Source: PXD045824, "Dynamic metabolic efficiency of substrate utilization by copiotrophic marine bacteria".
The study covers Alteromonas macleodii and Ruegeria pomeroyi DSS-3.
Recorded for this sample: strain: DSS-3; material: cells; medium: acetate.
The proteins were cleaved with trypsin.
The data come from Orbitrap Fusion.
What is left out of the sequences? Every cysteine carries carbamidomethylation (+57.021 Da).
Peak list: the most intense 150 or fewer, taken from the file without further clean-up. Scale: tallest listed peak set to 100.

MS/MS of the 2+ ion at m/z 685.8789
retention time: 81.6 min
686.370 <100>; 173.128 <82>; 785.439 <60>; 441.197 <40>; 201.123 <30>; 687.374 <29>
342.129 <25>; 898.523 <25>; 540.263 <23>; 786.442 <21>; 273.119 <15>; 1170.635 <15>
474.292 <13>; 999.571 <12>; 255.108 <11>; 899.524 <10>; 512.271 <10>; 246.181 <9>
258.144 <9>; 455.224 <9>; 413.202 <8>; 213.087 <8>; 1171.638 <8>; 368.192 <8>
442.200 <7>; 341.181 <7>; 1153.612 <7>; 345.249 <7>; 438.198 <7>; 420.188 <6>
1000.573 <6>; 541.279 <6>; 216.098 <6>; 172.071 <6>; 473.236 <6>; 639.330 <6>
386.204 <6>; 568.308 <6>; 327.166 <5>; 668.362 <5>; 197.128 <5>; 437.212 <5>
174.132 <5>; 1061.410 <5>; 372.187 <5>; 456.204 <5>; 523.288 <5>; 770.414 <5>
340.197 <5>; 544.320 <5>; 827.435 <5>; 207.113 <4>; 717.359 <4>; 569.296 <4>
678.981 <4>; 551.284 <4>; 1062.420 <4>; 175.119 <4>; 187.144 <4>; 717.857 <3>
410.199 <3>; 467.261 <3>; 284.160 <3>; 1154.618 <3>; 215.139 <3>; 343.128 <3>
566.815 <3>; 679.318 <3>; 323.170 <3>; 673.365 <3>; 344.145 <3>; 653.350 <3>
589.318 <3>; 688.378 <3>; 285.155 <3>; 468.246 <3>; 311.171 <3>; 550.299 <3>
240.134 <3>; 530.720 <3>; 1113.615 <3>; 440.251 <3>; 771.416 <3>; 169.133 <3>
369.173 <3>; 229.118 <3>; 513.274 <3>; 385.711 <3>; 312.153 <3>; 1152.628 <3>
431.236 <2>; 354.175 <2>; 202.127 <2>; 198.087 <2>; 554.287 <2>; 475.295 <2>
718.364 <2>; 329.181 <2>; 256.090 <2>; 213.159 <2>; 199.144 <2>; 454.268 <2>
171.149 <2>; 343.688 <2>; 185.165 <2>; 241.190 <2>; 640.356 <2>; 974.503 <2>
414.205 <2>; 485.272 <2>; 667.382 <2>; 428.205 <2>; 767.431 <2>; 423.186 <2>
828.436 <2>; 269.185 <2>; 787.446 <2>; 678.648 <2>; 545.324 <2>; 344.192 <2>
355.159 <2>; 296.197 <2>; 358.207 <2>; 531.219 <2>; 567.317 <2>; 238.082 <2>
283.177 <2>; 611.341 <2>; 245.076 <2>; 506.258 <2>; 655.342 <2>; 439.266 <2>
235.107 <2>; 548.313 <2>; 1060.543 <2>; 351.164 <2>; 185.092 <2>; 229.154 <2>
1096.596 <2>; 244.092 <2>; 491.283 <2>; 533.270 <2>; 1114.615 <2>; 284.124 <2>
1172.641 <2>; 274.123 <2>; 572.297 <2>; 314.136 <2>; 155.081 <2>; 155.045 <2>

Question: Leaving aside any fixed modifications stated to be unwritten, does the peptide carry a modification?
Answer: No reportable modification.

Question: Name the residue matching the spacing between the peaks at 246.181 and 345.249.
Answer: The gap is 99.068, which matches valine (V), residue mass 99.068.

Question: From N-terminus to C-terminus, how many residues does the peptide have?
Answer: Number of residues: 13.

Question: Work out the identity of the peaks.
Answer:
169.133 → internal VP-CO
171.149 → internal VV-CO
172.071 → internal GN
173.128 → a2
174.132 → a2 iso1
185.092 → internal PD-CO
185.165 → internal IV-CO
187.144 → internal TI-CO
197.128 → internal VP
198.087 → internal NT-H2O
199.144 → internal VV
201.123 → b2
202.127 → b2 iso1
213.087 → internal PD
213.159 → internal IV
215.139 → internal TI
216.098 → internal NT
229.118 → internal EV
229.154 → y2-NH3
240.134 → b3-H2O
245.076 → internal DE
246.181 → y2
255.108 → internal GNT-H2O
258.144 → b3
273.119 → internal GNT
274.123 → internal GNT iso1
285.155 → internal LGN
311.171 → internal NTI-H2O
312.153 → internal VPD
329.181 → internal NTI
342.129 → internal PDE
343.688 → y6²⁺
344.145 → internal DEV
344.192 → a4
345.249 → y3
354.175 → b4-H2O
355.159 → b4-NH3
372.187 → b4
386.204 → internal LGNT
441.197 → internal VPDE
442.200 → internal VPDE iso1
455.224 → b5-H2O
456.204 → b5-NH3
473.236 → b5
474.292 → y4
475.295 → y4 iso1
491.283 → y9-H2O²⁺
540.263 → internal PDEVV
568.308 → b6-H2O
569.296 → b6-NH3
572.297 → y5-NH3
589.318 → y5
667.382 → b7-H2O
668.362 → b7-NH3
767.431 → y7-H2O
785.439 → y7
786.442 → y7 iso1
787.446 → y7 iso2
898.523 → y8
899.524 → y8 iso1
999.571 → y9
1000.573 → y9 iso1
1096.596 → y10-NH3
1113.615 → y10
1114.615 → y10 iso1
1152.628 → y11-H2O
1153.612 → y11-NH3
1154.618 → y11-NH3 iso1
1170.635 → y11
1171.638 → y11 iso1
1172.641 → y11 iso2

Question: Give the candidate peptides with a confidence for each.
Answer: SLGNTIVPDEVVK
Confidence: 99%